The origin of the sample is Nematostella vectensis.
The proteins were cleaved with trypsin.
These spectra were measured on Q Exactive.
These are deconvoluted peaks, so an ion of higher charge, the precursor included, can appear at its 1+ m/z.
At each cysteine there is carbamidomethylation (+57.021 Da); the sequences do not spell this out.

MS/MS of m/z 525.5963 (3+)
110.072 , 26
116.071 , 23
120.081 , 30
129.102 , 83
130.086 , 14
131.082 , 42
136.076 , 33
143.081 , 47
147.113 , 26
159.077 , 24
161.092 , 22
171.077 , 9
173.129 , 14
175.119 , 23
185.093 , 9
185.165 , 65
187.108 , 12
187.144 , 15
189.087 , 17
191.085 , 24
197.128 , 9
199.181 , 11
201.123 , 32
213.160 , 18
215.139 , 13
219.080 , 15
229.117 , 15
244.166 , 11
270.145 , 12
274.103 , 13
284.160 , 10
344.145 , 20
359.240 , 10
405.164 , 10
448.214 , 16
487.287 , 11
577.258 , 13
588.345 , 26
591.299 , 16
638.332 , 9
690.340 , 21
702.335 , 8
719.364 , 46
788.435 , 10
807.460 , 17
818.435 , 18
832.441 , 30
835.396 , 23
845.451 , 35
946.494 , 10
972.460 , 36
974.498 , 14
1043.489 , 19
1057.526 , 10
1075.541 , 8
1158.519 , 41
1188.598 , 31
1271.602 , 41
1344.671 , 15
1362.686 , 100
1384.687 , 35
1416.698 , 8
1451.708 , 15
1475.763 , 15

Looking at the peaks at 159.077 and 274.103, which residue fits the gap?
Peak-to-peak difference 115.026; matches aspartate (D), residue mass 115.027.

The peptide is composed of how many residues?
Residues: 15.

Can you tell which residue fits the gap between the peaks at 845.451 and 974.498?
The spacing of 129.047 matches glutamate (E), whose residue mass is 129.043.

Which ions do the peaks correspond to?
147.11 y1 +K, 244.17 y2 +P, 788.44 y7, 845.45 y8 +G, 974.50 y9 +E, 1188.60 y11 +DV, 1416.70 y13 +DI, 159.08 b2 +SA, 274.10 b3 +D, 129.10 y1-H2O, 130.09 y1-NH3, 284.16 y3-NH3, 131.08 a2, 120.08 F immonium

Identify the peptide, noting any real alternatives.
SADIDVEGPDFKGPK, probability 99%

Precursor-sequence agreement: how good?
By calculation the m/z is 525.5947, which means an error of +3.0 ppm.